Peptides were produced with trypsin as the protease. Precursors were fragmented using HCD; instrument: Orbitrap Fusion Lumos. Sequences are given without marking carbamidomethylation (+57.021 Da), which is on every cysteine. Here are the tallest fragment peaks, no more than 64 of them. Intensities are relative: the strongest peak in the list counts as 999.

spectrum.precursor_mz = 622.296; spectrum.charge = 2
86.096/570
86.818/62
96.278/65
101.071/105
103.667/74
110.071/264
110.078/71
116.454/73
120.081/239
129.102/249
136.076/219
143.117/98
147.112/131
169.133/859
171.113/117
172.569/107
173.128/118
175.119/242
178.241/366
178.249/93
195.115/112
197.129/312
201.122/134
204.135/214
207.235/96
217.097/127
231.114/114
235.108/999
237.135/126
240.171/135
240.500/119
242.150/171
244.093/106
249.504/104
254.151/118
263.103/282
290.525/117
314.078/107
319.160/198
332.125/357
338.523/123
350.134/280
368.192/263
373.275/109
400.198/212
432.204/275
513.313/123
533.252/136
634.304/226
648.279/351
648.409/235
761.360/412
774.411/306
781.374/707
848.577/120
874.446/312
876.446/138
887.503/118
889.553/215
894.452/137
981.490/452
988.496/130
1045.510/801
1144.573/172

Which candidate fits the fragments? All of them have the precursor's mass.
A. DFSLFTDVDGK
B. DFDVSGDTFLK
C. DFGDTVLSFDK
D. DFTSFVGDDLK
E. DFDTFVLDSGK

Option A, DFSLFTDVDGK.

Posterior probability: 99%
Peak labels:
  86.096 immonium L/I
  120.081 immonium F
  129.102 y1-H2O
  147.112 y1
  204.135 y2
  235.108 a2
  263.103 b2
  319.160 y3
  332.125 b3-H2O
  350.134 b3
  533.252 y5
  634.304 y6
  781.374 y7
  876.446 y8-H2O
  894.452 y8
  981.490 y9